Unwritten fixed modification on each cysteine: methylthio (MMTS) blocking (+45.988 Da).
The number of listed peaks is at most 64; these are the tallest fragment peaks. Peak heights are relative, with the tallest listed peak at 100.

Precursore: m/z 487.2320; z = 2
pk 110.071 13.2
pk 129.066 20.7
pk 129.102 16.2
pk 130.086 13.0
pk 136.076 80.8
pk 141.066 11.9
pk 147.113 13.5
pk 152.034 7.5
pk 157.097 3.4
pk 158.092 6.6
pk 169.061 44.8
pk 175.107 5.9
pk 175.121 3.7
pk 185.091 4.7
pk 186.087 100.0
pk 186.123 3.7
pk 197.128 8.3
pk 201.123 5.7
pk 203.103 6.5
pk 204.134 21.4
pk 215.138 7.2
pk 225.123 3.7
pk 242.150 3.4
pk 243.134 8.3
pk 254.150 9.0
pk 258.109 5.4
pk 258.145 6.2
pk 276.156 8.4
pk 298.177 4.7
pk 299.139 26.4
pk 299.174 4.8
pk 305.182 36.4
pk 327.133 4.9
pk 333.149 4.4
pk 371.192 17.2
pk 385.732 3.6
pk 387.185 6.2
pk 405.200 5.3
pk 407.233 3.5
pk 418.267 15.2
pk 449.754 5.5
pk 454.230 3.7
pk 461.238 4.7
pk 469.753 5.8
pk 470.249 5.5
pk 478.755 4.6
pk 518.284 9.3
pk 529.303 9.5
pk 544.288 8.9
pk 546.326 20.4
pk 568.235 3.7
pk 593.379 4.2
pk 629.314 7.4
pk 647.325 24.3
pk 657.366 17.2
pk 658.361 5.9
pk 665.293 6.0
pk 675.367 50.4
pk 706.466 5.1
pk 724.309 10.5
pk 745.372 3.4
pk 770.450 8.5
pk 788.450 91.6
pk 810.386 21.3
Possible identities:
1) YYEIEEK | high
PTMs: none
Calculated monoisotopic mass: 972.4440 Da
Error: +5.6 ppm
Bond coverage: 6 of 6
Protein: Apolipoprotein B-100 (Apob, Q7TMA5)
Location: 4308-4314
Matched peaks: {"129.102": "y1-H2O", "130.086": "y1-NH3", "136.076": "imm. Y", "147.113": "y1", "258.145": "y2-H2O", "276.156": "y2", "299.139": "a2", "327.133": "b2", "387.185": "y3-H2O", "405.200": "y3", "518.284": "y4", "629.314": "y5-H2O", "647.325": "y5", "810.386": "y6"}

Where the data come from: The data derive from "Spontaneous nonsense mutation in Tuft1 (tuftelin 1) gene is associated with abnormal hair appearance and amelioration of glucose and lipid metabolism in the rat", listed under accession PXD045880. Species: Rattus norvegicus. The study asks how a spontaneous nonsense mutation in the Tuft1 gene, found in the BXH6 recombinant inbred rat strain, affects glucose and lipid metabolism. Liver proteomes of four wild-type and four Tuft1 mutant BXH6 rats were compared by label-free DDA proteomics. Conditions of this sample: strain: BXH6 recombinant inbred; material: liver; genotype: wild type. Proteins were digested with trypsin. The peptide ions were fragmented by HCD; the mass spectrometer was Orbitrap Exploris 480.